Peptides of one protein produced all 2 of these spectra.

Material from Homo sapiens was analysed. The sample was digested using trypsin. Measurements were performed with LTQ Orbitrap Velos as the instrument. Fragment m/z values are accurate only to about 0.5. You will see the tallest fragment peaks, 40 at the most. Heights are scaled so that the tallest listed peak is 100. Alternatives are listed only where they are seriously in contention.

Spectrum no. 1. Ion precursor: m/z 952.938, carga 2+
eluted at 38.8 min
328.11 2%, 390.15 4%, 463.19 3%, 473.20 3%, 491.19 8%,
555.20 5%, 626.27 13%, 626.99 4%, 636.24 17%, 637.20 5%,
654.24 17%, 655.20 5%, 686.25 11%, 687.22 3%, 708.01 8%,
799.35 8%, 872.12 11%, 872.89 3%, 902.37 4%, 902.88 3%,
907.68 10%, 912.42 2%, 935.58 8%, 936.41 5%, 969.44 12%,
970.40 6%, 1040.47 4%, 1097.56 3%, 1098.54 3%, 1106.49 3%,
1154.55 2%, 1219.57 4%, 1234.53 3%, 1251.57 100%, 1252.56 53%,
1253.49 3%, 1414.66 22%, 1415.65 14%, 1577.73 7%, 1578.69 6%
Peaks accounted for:
555.20	y4
686.25	y5
799.35	y6
912.42	y7
969.44	y8
1040.47	y9
1154.55	y10
1251.57	y11
1414.66	y12
708.01	y12++
1577.73	y13
902.37	y15++
328.11	b3
491.19	b4
654.24	b5
936.41	b8
1106.49	b10
1219.57	b11
1234.53	y11-NH3
473.20	b4-H2O
636.24	b5-H2O
463.19	a4
626.27	a5 or y11++
655.20	b5 13C
687.22	y5 13C
970.40	y8 13C
1252.56	y11 13C
1415.65	y12 13C
1578.69	y13 13C
Interpretation: TPEYYPNAGLIMNYCR
Confidence in the match: firm
Also possible: none close

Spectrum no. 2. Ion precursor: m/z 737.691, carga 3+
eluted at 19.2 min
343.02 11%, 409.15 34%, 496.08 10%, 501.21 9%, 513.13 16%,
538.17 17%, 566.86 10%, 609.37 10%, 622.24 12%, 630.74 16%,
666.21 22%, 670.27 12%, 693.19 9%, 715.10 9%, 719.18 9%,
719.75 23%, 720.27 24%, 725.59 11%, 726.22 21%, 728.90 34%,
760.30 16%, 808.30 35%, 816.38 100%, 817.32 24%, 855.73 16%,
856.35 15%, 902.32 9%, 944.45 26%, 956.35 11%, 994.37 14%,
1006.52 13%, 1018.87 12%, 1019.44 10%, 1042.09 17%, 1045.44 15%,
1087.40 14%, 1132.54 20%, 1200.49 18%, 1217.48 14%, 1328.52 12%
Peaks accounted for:
409.15	y3
538.17	y4
666.21	y5
808.30	y7
994.37	y8
726.22	y12++
855.73	y15++
956.35	y17++
1006.52	y18++
1042.09	y19++
501.21	b5
760.30	b8
1217.48	b12
609.37	b12++
902.32	b17++
1018.87	b19++
719.18	y6-H2O
720.27	y6-NH3
1200.49	b12-NH3
728.90	b14-H2O++
Interpretation: KATTVTGTPCQEWAAQEPHR
Confidence in the match: firm
Also possible: none close

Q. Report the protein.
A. Apolipoprotein(a) (LPA, P08519).